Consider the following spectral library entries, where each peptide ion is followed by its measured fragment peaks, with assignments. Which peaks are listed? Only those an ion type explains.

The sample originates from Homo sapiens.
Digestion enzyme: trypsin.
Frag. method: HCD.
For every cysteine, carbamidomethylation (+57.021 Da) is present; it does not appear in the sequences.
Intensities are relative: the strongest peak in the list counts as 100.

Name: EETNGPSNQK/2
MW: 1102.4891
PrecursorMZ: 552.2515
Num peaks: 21
84.045 57 immonium E-H2O
84.082 72 immonium K-NH3
101.071 19 immonium Q
102.056 36 a1
129.103 89 y1-H2O
130.087 27 y1-NH3
147.113 86 y1
231.099 76 a2
241.081 72 b2-H2O
258.146 31 y2-NH3
259.094 58 b2
275.173 25 y2
389.218 18 y3
476.249 19 y4
513.193 18 b5-H2O
573.300 82 y5
630.321 100 y6
727.337 24 y7-NH3
744.364 28 y7
828.380 24 y8-NH3
845.412 47 y8
ID confidence: 99%

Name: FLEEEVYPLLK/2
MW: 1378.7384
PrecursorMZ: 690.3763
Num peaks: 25
102.056 9 immonium E
120.081 100 immonium F
129.103 15 y1-H2O
130.087 8 y1-NH3
136.076 15 immonium Y
147.113 12 y1
183.150 4 int. PL-CO
211.144 7 int. PL
215.140 11 int. LE-CO
233.166 61 a2
241.083 5 int. EE-H2O
243.134 7 int. LE
259.092 5 int. EE
260.197 8 y2
261.161 21 b2
324.229 5 int. PLL
370.127 4 int. EEE-H2O
388.138 4 int. EEE
390.205 3 b3
470.335 37 y4
633.399 14 y5
732.469 6 y6
861.516 7 y7
990.555 9 y8
1119.599 12 y9
ID confidence: 99%